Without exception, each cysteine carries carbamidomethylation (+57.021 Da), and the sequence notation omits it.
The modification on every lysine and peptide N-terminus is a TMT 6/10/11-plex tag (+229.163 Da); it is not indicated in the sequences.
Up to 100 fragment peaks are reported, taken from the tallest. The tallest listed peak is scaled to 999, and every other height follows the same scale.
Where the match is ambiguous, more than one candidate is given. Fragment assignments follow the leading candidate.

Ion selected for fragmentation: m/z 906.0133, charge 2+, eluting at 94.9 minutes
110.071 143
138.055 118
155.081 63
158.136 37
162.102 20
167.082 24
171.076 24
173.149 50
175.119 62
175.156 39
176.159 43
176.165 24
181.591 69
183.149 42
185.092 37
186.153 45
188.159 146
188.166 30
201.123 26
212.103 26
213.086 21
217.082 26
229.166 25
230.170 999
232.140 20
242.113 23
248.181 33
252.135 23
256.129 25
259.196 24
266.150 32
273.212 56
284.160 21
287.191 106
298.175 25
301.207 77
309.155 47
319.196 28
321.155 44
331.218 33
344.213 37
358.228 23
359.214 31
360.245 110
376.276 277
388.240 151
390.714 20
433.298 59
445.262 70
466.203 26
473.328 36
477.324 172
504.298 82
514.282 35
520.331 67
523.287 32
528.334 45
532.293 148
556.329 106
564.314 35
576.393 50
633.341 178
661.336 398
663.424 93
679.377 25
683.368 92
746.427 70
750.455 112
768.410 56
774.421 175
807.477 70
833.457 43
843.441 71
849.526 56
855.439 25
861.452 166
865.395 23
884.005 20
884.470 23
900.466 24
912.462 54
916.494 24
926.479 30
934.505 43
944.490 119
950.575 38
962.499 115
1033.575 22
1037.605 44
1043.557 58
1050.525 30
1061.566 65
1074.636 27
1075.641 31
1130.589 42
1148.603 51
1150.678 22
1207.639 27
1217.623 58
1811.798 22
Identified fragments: 376.276 is y(1) | 477.324 is y(2) | 576.393 is y(3) | 663.424 is y(4) | 750.455 is y(5) | 849.526 is y(6) | 950.575 is y(7) | 1037.605 is y(8) | 287.191 is b(1) | 388.240 is b(2) | 445.262 is b(3) | 532.293 is b(4) | 661.336 is b(5) | 774.421 is b(6) | 861.452 is b(7) | 962.499 is b(8) | 1061.566 is b(9) | 1148.603 is b(10) | 514.282 is b(4)-18 | 843.441 is b(7)-18 | 944.490 is b(8)-18 | 1043.557 is b(9)-18 | 1130.589 is b(10)-18 | 1217.623 is b(11)-18 | 259.196 is a(1) | 360.245 is a(2) | 504.298 is a(4) | 633.341 is a(5) | 746.427 is a(6) | 833.457 is a(7) | 934.505 is a(8) | 1033.575 is a(9) | 201.123 is internal-LS | 217.082 is internal-SE | 230.170 is tag ion
Candidate: GTGSELSTVSSVTK
Probability correct: 99%
Chemical formula: C71[13C]8H137N17[15N]2O28
Theoretical neutral mass: 1810.0090 Da
Intensity explained: 61%
Measured neutral mass: 1810.012 Da

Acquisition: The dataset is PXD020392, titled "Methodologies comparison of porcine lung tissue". The sample derives from Sus scrofa domesticus. The sample: material: lung tissue; tmt mix: control and hydrogen sulfide inhalation lung samples; fraction: fraction 4. The protease used was trypsin. MS instrument: Orbitrap Fusion Lumos | fragmentation: HCD.